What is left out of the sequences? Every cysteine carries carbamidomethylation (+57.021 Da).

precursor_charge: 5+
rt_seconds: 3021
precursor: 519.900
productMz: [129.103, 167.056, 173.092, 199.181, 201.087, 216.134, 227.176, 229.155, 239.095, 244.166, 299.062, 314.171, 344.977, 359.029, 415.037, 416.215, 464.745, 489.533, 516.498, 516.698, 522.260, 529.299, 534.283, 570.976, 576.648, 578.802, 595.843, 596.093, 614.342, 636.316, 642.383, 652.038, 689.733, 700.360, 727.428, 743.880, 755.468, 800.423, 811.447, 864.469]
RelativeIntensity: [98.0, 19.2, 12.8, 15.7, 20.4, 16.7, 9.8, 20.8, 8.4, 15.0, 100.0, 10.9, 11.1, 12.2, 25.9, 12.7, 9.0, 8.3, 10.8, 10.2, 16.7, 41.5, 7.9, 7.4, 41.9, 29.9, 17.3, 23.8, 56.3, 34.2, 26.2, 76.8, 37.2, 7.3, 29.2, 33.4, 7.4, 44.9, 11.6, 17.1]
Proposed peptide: SKAELLLLKLSKDLDRPESQSPK (prob. 99%)
Mods: none
Formula: C114H199N31O37
Intensity explained: 73%
Neutral mass: 2594.464 Da
Order not fixed by the main ion series: S1-K2, A3-E4, R16-S21, P22-K23
Matched peaks:
ion	m/z
y1-H2O	129.103
internal AE-CO	173.092
internal LL-CO	199.181
internal AE	201.087
b2	216.134
internal LL	227.176
y2	244.166
y3-NH3	314.171
b4	416.215
y8++	464.745
precursor-NH3^5	516.498
precursor-NH3^5 isotope	516.698
y9++	522.260
b5	529.299
y15+++	576.648
y10++	578.802
y16+++	614.342
y11++	636.316
b6	642.383
y17+++	652.038
y18+++	689.733
y12++	700.360
y19+++	727.428
y13++	743.880
b7	755.468
y14++	800.423
y15++	864.469

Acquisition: Organism(s): Homo sapiens. Enzyme: trypsin. Fragmentation method: HCD.